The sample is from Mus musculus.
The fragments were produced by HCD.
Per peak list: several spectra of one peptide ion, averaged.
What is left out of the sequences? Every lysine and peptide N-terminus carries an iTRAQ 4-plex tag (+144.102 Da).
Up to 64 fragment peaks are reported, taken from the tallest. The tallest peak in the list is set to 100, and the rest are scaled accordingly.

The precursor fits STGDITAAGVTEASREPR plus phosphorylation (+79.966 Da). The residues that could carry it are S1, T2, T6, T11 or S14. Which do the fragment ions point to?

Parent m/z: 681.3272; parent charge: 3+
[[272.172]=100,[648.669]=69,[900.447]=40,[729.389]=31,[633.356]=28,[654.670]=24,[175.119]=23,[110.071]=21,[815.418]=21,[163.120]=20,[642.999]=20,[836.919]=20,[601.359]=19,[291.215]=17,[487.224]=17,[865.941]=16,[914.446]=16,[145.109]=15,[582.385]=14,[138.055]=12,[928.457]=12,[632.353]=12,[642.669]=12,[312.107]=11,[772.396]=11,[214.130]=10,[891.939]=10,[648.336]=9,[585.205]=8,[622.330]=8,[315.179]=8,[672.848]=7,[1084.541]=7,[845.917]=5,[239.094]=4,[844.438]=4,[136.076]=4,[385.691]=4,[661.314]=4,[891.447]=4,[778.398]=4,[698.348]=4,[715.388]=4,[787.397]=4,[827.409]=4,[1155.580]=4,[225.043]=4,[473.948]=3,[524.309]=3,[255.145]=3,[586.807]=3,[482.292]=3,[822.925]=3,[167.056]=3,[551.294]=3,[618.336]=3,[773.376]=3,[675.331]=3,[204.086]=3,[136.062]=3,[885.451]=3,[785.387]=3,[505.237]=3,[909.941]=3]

Evidence: b1 at 312.107 and y17 2+ at 865.941. Fits S1. Does not fit T2. Placement on S1 fits y14 2+ at 729.389, y16 2+ at 815.418 and y17 2+ at 865.941; placement on T6 does not. Ion(s) y14 2+ at 729.389, y16 2+ at 815.418 and y17 2+ at 865.941: match for S1, no match for T11. Modification site S1, peptide S[+79.9663]TGDITAAGVTEASREPR.

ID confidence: very likely
Annotation: 175.119 = y1, 272.172 = y2, 715.388 = y6, 844.438 = y7, 551.294 = y10 2+, 586.807 = y11 2+, 622.330 = y12 2+, 672.848 = y13 2+, 729.389 = y14 2+, 815.418 = y16 2+, 865.941 = y17 2+, 312.107 = b1, 585.205 = b4, 255.145 = y2-NH3, 698.348 = y6-NH3, 827.409 = y7-NH3, 928.457 = y8-NH3, 1084.541 = y10-NH3, 1155.580 = y11-NH3, 778.398 = y15-NH3 2+, 315.179 = b2-H3PO4, 487.224 = b4-H3PO4, 772.396 = b7-H3PO4, 900.447 = b9-H3PO4, 836.919 = b16-H3PO4 2+, 885.451 = b17-H3PO4 2+, 648.669 = prec-H3PO4 3+, 675.331 = prec-H2O 3+, 145.109 = cleaved tag